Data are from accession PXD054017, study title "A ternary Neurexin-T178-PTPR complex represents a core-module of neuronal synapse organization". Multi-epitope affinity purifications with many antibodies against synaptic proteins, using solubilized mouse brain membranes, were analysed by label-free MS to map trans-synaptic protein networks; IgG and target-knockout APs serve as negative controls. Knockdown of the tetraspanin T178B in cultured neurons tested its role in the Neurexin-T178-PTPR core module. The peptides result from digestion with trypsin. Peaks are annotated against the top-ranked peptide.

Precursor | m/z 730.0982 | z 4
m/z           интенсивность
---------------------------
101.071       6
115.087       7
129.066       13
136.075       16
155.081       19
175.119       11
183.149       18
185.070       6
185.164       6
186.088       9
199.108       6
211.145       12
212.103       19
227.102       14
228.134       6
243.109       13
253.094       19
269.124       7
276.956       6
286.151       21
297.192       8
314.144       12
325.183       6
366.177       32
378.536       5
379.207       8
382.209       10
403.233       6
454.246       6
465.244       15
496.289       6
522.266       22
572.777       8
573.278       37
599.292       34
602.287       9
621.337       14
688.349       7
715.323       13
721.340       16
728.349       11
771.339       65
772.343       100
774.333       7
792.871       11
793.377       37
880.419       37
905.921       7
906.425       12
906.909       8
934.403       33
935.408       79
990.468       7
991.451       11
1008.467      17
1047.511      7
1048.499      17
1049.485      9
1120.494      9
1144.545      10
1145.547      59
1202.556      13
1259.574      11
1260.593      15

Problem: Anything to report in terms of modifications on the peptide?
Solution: No, there is none to report.

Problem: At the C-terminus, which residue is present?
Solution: It is arginine (R).

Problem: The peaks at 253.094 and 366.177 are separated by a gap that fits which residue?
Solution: The gap equals 113.083 and corresponds to leucine or isoleucine (L/I), which has a residue mass of 113.084.

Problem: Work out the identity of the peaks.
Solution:
175.119  y1
522.266  y4
621.337  y5
793.377  y7
880.419  y8
1008.467  y9
253.094  b2
366.177  b3
465.244  b4
728.349  b12^2+
792.871  b13^2+
905.921  b15^2+
990.468  y9-18
991.451  y9-17
101.071  Imm-Q
136.075  Imm-Y
906.425  b15^2+ 13C

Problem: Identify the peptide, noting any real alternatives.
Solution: DHLVPSTHYIYEEPEVQSGDVSYPR [0.99]
Probable second peptide in the scan: AGAGGPLYGDGYGFR/2 at m/z 729.34, with b2 129.066, b5 314.144, y3 379.207, y5 599.292, y7 771.339, y8 934.403, y10 1144.545